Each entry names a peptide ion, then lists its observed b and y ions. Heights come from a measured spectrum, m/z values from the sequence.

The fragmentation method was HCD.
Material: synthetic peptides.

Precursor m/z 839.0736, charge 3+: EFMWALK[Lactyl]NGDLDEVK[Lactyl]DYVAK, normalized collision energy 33
[795.425,100] y6,
[277.118,76] b2,
[218.150,68] y2,
[1138.563,63] y9,
[595.309,53] y5,
[894.493,50] y7,
[480.282,42] y4,
[1023.536,40] y8,
[147.113,33] y1,
[317.218,30] y3,
[408.159,23] b3,
[665.275,23] b5,
[1251.647,20] y10,
[1537.738,16] y13,
[778.359,15] b6,
[978.475,13] b7,
[1423.695,9] y12,
[594.238,8] b4,
[1366.674,8] y11,
[1149.535,8] b18 2+,
[1149.540,8] b9,
[447.750,7] y7 2+

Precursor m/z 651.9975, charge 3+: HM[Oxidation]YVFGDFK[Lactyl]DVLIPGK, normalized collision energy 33
[301.187,100] y3,
[204.134,18] y2,
[547.233,15] b4,
[866.350,15] b7,
[1328.562,14] b10,
[147.113,12] y1,
[1013.419,11] b8,
[694.302,9] b5,
[414.271,8] y4,
[285.102,8] b2,
[741.451,7] y7,
[448.165,6] b3,
[1427.630,4] b11,
[527.355,3] y5,
[626.424,3] y6,
[1213.535,2] b9,
[941.567,2] y8,
[751.323,2] b6,
[607.271,1] b9 2+,
[664.784,1] b10 2+,
[714.319,1] b11 2+,
[1540.714,1] b12

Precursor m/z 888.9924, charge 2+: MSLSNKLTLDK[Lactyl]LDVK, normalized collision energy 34
[1003.567,100] y8,
[1116.651,72] y9,
[789.435,39] y6,
[902.519,33] y7,
[147.113,31] y1,
[246.181,25] y2,
[674.408,24] y5,
[361.208,22] y3,
[219.080,21] b2,
[474.292,15] y4

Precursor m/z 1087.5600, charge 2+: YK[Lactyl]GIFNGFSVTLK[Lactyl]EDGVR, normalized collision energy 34
[421.208,100] b3,
[331.209,62] y3,
[364.187,55] b2,
[1175.627,46] y10,
[1640.828,44] y14,
[1493.759,38] y13,
[1379.717,38] y12,
[989.526,36] y8,
[175.119,28] y1,
[1810.933,19] y16,
[775.394,18] y6,
[1322.695,15] y11,
[888.479,14] y7,
[575.278,11] y5,
[446.236,9] y4,
[534.292,8] b4

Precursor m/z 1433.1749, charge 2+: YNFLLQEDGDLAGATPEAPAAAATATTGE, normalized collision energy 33
[425.182,100] b3,
[278.114,64] b2,
[538.266,53] b4,
[960.463,44] y11,
[1257.596,40] y14,
[651.350,33] b5,
[306.130,32] y3,
[407.177,18] y4,
[205.082,18] y2

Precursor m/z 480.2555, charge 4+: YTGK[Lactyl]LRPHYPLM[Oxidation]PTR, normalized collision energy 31
[365.699,100] y6 2+,
[730.392,65] y6,
[373.219,63] y3,
[175.119,38] y1,
[633.339,17] y5,
[594.812,13] b9 2+,
[520.255,13] y4,
[513.280,12] b8 2+,
[698.880,10] y11 2+,
[551.968,10] y13 3+,
[699.880,9] b11 2+,
[447.231,8] y7 2+,
[429.228,7] b10 3+,
[1025.553,7] b8,
[643.338,7] b10 2+,
[265.118,7] b2,
[318.174,6] b5 2+,
[642.338,6] y10 2+,
[187.113,4] y3 2+,
[444.751,4] b7 2+,
[466.255,3] y11 3+,
[791.441,3] b6,
[585.651,3] y14 3+,
[396.877,3] b9 3+,
[522.256,2] b4,
[260.631,2] y4 2+,
[798.938,1] y12 2+,
[466.922,1] b11 3+,
[396.224,1] b6 2+

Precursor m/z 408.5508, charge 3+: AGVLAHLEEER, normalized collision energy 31
[406.698,100] y6 2+,
[498.759,89] y8 2+,
[675.331,79] y5,
[442.217,66] y7 2+,
[576.804,65] y10 2+,
[548.293,39] y9 2+,
[812.390,38] y6,
[562.247,37] y4,
[304.162,33] y2,
[883.427,30] y7,
[129.066,29] b2,
[175.119,21] y1,
[433.204,15] y3,
[228.134,13] b3,
[996.511,8] y8,
[341.218,2] b4,
[412.255,1] b5,
[275.161,1] b6 2+,
[662.398,1] b7,
[281.627,1] y4 2+

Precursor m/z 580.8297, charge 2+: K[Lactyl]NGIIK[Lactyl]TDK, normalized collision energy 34
[846.493,100] y7,
[676.388,80] y5,
[563.304,75] y4,
[960.536,59] y8,
[363.187,55] y3,
[315.166,52] b2,
[147.113,40] y1,
[372.188,35] b3,
[262.140,23] y2,
[485.272,18] b4,
[789.472,14] y6,
[598.356,5] b5

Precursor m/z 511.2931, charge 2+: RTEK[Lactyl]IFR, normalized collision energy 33
[175.119,100] y1,
[865.478,81] y6,
[700.399,67] b5,
[847.467,62] b6,
[587.315,45] b4,
[635.388,38] y4,
[387.199,28] b3,
[764.430,28] y5,
[294.161,18] b4 2+,
[322.187,13] y2,
[435.271,9] y3,
[258.156,4] b2,
[424.237,2] b6 2+

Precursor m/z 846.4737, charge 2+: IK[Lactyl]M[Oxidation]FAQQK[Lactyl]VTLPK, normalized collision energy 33
[244.166,100] y2,
[314.207,82] b2,
[1231.704,31] y10,
[147.113,30] y1,
[1378.740,30] y11,
[458.297,23] y4,
[1084.636,22] y9,
[1013.599,17] y8,
[757.482,17] y6,
[885.540,15] y7,
[357.250,15] y3,
[461.243,12] b3,
[557.366,11] y5,
[807.407,11] b6,
[1135.582,9] b8,
[935.466,7] b7,
[679.348,6] b5

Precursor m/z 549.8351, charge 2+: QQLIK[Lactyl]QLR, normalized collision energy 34
[616.378,100] y4,
[842.546,78] y6,
[729.462,57] y5,
[175.119,36] y1,
[416.262,29] y3,
[288.203,12] y2,
[257.124,11] b2,
[970.604,7] y7,
[365.235,4] y5 2+,
[308.692,4] y4 2+,
[370.208,4] b3,
[421.777,2] y6 2+

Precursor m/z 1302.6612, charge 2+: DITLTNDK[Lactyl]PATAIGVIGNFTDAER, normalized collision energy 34
[1631.839,100] y16,
[1178.580,62] y11,
[375.199,52] y3,
[909.406,45] y8,
[1022.490,39] y9,
[330.166,31] b3,
[1291.664,27] y12,
[175.119,22] y1,
[1362.701,21] y13,
[229.118,18] b2,
[1463.749,17] y14,
[738.342,11] y6,
[1121.559,11] y10,
[591.273,10] y5,
[1831.955,9] y17,
[852.385,9] y7,
[490.226,8] y4,
[1534.786,7] y15,
[544.298,7] b5,
[304.162,6] y2,
[443.250,5] b4,
[773.368,5] b7,
[973.484,4] b8,
[1946.982,3] y18

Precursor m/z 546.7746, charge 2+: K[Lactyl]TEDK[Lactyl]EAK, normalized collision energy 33
[547.309,100] y4,
[147.113,80] y1,
[892.426,75] y7,
[791.378,51] y6,
[396.193,31] y6 2+,
[946.436,21] b7,
[218.150,17] y2,
[302.171,10] b2,
[347.193,7] y3